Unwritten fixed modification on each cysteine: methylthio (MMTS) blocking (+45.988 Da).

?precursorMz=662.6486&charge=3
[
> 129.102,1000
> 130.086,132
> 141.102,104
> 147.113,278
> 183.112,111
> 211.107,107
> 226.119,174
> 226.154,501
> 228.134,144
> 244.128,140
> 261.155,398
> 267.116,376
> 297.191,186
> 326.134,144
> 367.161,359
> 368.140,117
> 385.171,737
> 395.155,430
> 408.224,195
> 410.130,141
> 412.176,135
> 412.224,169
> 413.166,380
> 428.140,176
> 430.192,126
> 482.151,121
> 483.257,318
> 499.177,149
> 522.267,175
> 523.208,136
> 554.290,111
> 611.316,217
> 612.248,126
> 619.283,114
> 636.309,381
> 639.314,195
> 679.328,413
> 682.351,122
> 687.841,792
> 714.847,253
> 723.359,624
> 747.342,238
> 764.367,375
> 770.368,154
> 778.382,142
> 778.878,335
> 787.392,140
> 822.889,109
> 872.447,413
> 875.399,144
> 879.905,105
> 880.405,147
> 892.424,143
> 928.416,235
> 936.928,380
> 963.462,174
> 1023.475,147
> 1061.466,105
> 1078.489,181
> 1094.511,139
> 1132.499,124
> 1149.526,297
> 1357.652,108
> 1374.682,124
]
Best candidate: LNDSQ[Ammonia-loss]APKADAQQNNFNK
Probability: 65%
Precursor neutral mass: 1984.924 Da
Peak labels: 129.102 y1-H2O; 130.086 y1-NH3; 147.113 y1; 211.107 b2-NH3; 226.154 int(PK); 228.134 b2; 244.128 y2-NH3; 261.155 y2; 297.191 int(APK); 326.134 b3-NH3; 367.161 int(SQ[Ammonia-loss]AP); 408.224 y3; 413.166 b4-NH3; 428.140 int(NDSQ[Ammonia-loss]); 430.192 b4; 483.257 int(PKADA); 522.267 y4; 611.316 int(PKADAQ); 619.283 y5-NH3; 636.309 y5; 639.314 y11^2+; 679.328 y12-NH3^2+; 687.841 y12^2+; 714.847 y13-NH3^2+; 723.359 y13^2+; 747.342 y6-NH3; 764.367 y6; 770.368 y14-NH3^2+; 778.878 y14^2+; 875.399 y7-NH3; 879.905 y16^2+; 880.405 y16^2+ isotope; 892.424 y7; 928.416 y17-NH3^2+; 936.928 y17^2+; 963.462 y8; 1023.475 b10; 1061.466 y9-NH3; 1078.489 y9; 1094.511 b11; 1132.499 y10-NH3; 1149.526 y10; 1357.652 y12-NH3; 1374.682 y12

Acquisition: Protease: trypsin. Fragment ions were generated by HCD.